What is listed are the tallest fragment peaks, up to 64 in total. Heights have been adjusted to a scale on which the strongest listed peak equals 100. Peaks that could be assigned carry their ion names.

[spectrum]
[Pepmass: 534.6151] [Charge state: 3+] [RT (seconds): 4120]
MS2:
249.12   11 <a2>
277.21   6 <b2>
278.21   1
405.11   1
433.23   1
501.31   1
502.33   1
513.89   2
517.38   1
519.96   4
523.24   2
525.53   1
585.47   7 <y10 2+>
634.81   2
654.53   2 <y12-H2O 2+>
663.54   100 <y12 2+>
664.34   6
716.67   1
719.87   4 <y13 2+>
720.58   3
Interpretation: YLGVETLEVGQTHR (good)
PTMs: none; Formula: C70H112N20O23; Theoretical neutral mass: 1600.8209 Da; Precursor error: +1.6 ppm; Explained intensity: 82%; Backbone bonds with an ion: 3 of 13; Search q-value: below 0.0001; Protein match: Transcription-repair-coupling factor (mfd, Q99WA0); Observed mass: 1600.823 Da

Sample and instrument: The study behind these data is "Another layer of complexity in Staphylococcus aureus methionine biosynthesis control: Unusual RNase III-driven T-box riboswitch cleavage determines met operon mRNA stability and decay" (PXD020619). The sample material stems from Staphylococcus aureus subsp. aureus str. Newman. Sample details: strain: Newman; material: cells; medium: chemically defined medium without methionine; treatment: methionine addition after methionine deprivation; dose: 10 mM methionine; time: 240 min after methionine addition; method: Orbitrap Elite, label-free. Digestion enzyme: trypsin. How were the ions fragmented? By CID. Fragment tolerance: 0.5 m/z.